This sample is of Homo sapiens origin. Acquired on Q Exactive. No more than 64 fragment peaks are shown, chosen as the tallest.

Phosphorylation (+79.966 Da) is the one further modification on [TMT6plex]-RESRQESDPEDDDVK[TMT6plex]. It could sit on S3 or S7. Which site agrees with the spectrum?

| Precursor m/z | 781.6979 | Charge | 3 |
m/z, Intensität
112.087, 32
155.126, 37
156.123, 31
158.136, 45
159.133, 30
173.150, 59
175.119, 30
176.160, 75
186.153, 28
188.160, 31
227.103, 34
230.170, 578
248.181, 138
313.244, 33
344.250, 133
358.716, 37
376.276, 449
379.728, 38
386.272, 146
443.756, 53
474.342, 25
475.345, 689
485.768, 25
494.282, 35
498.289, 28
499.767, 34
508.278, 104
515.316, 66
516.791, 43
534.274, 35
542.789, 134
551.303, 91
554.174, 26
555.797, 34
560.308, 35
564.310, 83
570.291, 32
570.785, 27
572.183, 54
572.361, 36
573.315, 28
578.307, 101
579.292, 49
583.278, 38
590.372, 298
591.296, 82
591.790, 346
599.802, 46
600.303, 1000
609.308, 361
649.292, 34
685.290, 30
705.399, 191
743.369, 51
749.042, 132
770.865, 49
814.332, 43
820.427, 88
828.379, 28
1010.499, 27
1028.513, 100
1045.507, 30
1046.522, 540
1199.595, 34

The answer is S7, corresponding to [TMT6plex]-RESRQES[Phospho]DPEDDDVK[TMT6plex]. b4++ at 379.728, b5++ at 443.756 and b6++ at 508.278 can be explained by S7 but not by S3.

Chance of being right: 99%
Peak assignments:
b8-H3PO4++	600.303
y2	475.345
intact tag	230.170
y7	1046.522
y1	376.276
y3	590.372
y4	705.399
b1	386.272
b7-H3PO4++	542.789
precursor-H3PO4+++	749.042
b6++	508.278
y7-H2O	1028.513
y5	820.427
b2	515.316
PEDDD internal	572.183
b5++	443.756
b11-H3PO4++	770.865
b4++	379.728
y3-H2O	572.361
PE internal	227.103
b6-NH3++	499.767
b8++	649.292
b8-H3PO4	1199.595
immonium R-NH3	112.087
b2-NH3	498.289
b12-H3PO4++	828.379